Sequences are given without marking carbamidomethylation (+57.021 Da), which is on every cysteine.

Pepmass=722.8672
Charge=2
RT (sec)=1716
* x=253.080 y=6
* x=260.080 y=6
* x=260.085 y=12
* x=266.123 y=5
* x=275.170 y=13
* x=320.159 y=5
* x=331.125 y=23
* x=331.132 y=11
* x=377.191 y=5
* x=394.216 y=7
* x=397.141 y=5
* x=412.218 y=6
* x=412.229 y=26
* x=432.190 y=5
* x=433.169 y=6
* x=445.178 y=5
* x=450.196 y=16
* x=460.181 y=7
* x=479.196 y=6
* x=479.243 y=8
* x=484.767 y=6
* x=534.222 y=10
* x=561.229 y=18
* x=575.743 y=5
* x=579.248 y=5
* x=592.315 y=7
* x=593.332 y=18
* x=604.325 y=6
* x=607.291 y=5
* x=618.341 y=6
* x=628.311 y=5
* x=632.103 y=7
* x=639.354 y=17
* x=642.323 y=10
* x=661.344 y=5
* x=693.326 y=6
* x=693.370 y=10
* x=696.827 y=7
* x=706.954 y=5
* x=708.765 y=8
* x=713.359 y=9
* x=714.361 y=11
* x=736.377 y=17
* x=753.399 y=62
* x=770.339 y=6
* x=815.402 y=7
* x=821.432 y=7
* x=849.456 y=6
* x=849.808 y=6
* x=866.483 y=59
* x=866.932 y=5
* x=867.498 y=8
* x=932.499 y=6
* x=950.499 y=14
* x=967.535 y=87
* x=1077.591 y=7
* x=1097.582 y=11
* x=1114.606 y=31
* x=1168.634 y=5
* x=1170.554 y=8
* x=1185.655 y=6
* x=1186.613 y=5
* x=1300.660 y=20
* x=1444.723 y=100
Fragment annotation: precursor at 1444.723, y8 at 967.535, y6 at 753.399, y7 at 866.483, y9 at 1114.606, y3 at 412.229, b4 at 331.125, y11 at 1300.660, b6-H2O at 561.229, y10++ at 593.332, y6-NH3 at 736.377, y5 at 639.354, y8-NH3 at 950.499, y2 at 275.170, b3 at 260.085, precursor-NH3++ at 714.361, y9-NH3 at 1097.582, y11-NH3++ at 642.323, b11 at 1170.554, b5-H2O at 460.181, y7-NH3 at 849.456, y10 at 1185.655, internal AFT at 320.159, b6 at 579.248, internal HQ at 266.123
Best candidate: SGDAFTLNNIHQK (confidence 99%)
Elemental formula: C62H97N19O21
Explained intensity: 70%
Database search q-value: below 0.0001
Protein match: GreA/GreB family elongation factor (D1631_06650, A0A3M7THF7)
Measured neutral mass: 1443.720 Da
Order not fixed by the main ion series: S1-G2, N9-I10, Q12-K13

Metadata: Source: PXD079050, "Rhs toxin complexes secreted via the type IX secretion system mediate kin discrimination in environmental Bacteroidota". The specimen is from Chryseobacterium nematophagum. Recorded for this sample: material: culture supernatant (secreted proteins); time: overnight culture; extract: TCA precipitation. Digestion was done with trypsin. Data acquired on timsTOF HT.